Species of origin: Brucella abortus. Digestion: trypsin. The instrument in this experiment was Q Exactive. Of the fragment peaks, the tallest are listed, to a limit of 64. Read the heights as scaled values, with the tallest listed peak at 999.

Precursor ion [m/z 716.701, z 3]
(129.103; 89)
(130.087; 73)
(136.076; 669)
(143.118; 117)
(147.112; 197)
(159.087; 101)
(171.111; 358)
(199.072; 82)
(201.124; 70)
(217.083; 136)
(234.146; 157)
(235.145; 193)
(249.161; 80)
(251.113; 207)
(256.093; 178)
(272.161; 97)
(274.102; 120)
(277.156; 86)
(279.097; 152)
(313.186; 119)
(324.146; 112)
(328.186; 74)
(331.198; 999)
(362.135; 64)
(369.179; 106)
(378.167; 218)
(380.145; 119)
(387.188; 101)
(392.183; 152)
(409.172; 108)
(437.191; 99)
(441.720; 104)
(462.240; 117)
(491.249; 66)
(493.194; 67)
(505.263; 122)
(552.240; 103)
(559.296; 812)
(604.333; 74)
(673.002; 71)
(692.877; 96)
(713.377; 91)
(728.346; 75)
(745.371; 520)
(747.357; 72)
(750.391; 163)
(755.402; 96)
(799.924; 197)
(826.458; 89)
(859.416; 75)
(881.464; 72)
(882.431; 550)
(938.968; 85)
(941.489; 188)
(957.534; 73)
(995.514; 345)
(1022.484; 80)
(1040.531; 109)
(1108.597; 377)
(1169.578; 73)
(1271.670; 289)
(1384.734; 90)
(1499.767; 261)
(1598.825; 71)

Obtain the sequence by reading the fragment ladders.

Precursor at m/z 716.701 and 3+, hence neutral mass 2147.081 Da.

From a start of water plus a proton (19.018), the y ions read from the C-terminal end:
y1 147.112: +128.094 = K
y2 234.146: +87.034 = S
y3 331.198: +97.052 = P
y4 462.240: +131.042 = M
y5 559.296: +97.056 = P
y6 745.371: +186.075 = W
y7 882.431: +137.060 = H
y8 995.514: +113.083 = L/I
y9 1108.597: +113.083 = L/I
y10 1271.670: +163.073 = Y
y12 1499.767: +228.097 = possibly D + L/I, or E + V, or M + P, or N + N
Last y -> MH+ (whole peptide): 648.32 = residues not identified by this step

Stepping through the b ions from the N-terminus, beginning from a proton (1.007):
b2 171.111: +170.104 = possibly A + V, or G + L/I
b3 272.161: +101.050 = T
b4 387.188: +115.027 = D

The complement of y 1499.767 lies 262.14 from b 387.188: possibly V + Y

Result: (170.104 Da)TD(262.14 Da)(228.097 Da)YLLHWPMPSK, incomplete where a mass is shown. Read L as L or I.

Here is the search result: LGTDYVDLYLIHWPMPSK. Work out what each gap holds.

- LG: calculated 170.106, observed 170.104
- YV: calculated 262.132, observed 262.14
- DL: calculated 228.111, observed 228.097
Peptide mass: 2147.076 Da (calculated).

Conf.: 0.99
Explained peaks: y1 147.112, y2 234.146, y3 331.198, y4 462.240, y5 559.296, y6 745.371, y7 882.431, y7 2+ 441.720, y8 995.514, y9 1108.597, y10 1271.670, y11 1384.734, y11 2+ 692.877, y12 1499.767, y12 2+ 750.391, y13 2+ 799.924, y14 2+ 881.464, y15 2+ 938.968, b2 171.111, b3 272.161, b4 387.188, y1-H2O 129.103, y1-NH3 130.087, y3-H2O 313.186, y6-NH3 728.346, b4-H2O 369.179, b8-H2O 859.416, b9-H2O 1022.484, a2 143.118, int TD-H2O 199.072, int TD 217.083, int LY-CO 249.161, int GTD-H2O 256.093, int GTD 274.102, int LY 277.156, int DY 279.097, int HW 324.146, int VDL 328.186, int TDY-H2O 362.135, int DYV 378.167, int TDY 380.145, int DLY 392.183, int YVDL 491.249, int DYVD 493.194, int DLYL 505.263, int HWPM 552.240, imm Y 136.076